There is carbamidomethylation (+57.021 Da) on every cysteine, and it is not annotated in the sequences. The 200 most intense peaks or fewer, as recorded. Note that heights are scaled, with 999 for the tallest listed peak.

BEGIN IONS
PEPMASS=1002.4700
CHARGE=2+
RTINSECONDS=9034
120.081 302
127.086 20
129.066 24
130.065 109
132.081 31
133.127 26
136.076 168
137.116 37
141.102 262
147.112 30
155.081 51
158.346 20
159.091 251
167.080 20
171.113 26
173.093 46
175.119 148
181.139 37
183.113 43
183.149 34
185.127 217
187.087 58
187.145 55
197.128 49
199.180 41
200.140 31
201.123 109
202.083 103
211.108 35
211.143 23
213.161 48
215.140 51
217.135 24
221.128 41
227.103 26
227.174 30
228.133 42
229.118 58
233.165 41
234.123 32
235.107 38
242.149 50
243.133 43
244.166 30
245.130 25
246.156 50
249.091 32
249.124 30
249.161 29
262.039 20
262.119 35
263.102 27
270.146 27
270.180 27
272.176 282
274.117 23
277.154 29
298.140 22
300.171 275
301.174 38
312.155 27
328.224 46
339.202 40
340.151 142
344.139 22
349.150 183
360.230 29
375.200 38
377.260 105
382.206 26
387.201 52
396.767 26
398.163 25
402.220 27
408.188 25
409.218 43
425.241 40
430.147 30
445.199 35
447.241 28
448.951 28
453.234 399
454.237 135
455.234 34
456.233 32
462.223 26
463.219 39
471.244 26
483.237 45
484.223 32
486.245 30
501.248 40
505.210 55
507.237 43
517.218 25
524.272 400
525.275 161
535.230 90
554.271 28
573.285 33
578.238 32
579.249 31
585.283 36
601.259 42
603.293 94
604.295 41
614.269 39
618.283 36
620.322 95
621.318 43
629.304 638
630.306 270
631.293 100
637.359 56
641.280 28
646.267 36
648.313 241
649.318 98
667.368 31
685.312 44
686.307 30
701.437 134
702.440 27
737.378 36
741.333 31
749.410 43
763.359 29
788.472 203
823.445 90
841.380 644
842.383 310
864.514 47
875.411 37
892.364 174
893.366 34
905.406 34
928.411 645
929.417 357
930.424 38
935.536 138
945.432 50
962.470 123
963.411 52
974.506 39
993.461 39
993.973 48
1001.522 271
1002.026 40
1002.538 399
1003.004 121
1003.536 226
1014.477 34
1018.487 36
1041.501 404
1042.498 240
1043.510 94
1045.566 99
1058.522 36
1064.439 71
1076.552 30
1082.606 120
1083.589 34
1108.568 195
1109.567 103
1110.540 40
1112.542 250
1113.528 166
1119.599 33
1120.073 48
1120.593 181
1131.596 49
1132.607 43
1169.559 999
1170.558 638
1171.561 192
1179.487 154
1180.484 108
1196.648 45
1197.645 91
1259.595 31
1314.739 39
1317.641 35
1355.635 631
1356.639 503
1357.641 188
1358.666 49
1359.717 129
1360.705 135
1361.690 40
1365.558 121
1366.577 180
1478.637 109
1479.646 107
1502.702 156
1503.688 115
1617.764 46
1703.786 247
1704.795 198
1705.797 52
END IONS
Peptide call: LWSNFWGALSPDGYYAR at M+1 (prob. 90%)
Bonds covered: 14 of 16
Protein's organism: Homo sapiens
Observed mass: 2002.925 Da (M+1 peak)
Residues the ladder does not order: P11-D12, G13-Y14
Interpreted peaks: 175.119 y1, 246.156 y2, 409.218 y3, 629.304 y5, 841.380 y7, 928.411 y8, 1041.501 y9, 1112.542 y10, 1169.559 y11, 585.283 y11 2+, 1355.635 y12, 1502.702 y13, 1703.786 y15, 945.432 y16 2+, 300.171 b2, 387.201 b3, 501.248 b4, 648.313 b5, 554.271 y4-H2O, 483.237 b4-H2O, 484.223 b4-NH3, 631.293 b5-NH3, 272.176 a2, 620.322 a5, 993.461 precursor-NH3 2+, 129.066 internal-GA, 183.113 internal-LS-H2O, 185.127 internal-AL, 201.123 internal-LS, 202.083 internal-SN, 234.123 internal-NF-CO, 235.107 internal-YA, 242.149 internal-GAL, 262.119 internal-NF, 274.117 internal-WS, 349.150 internal-SNF, 535.230 internal-WSNF, 120.081 imm. F, 136.076 imm. Y, 159.091 imm. W, 301.174 b2 13C, 630.306 y5 13C, 649.318 b5 13C, 842.383 y7 13C, 929.417 y8 13C, 930.424 y8 13C2, 1042.498 y9 13C, 1043.510 y9 13C2, 1170.558 y11 13C, 1171.561 y11 13C2, 1356.639 y12 13C, 1357.641 y12 13C2, 1704.795 y15 13C, 1705.797 y15 13C2

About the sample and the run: Taxon: Homo sapiens. Sample conditions: material: cells. The enzyme used for digestion was trypsin. Dissociation method: HCD.